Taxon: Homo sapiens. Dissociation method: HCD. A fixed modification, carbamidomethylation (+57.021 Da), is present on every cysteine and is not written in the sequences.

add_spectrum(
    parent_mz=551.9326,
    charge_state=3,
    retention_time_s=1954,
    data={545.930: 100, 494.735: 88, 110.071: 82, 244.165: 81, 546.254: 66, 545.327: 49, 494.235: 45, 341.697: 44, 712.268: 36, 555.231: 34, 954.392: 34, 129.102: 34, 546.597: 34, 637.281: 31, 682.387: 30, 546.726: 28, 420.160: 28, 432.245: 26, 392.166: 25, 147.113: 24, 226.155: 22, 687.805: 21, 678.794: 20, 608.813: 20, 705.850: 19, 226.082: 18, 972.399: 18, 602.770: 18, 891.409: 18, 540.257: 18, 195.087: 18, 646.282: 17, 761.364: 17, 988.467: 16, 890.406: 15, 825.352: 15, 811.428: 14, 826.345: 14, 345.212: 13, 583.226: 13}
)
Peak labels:
ion	m/z
y1 +K	147.113
y2 +P	244.165
y3 +T	345.212
y4 +S	432.245
y5 +L	545.327
y6 +H	682.387
y6++	341.697
y7 +E	811.428
y10++ +YEL	608.813
y12++ +GH	705.850
b8	972.399
b9++ +H	555.231
y1-H2O	129.102
y2-H2O	226.155
b2-H2O	226.082
b4-H2O	420.160
b5-H2O	583.226
b6-H2O	712.268
b7-H2O	825.352
b8-H2O	954.392
b9-NH3++	546.726
b10-H2O++	602.770
b11-H2O++	646.282
parent-H2O+++	545.930
parent-NH3+++	546.254
GH internal	195.087
immonium H	110.071
Peptide call: ENGHYELEHLSTPK 0.99
Molecular formula: C72H108N20O25 | Share of listed intensity explained: 71% | Bond coverage: 9 of 13 | Source protein: Snurportin-1 (SNUPN, O95149) | Residues: 330-343 | Taxon: Homo sapiens | Neutral mass: 1652.776 Da | Order taken from the database: E1-N2, G3-H4, Y5-L7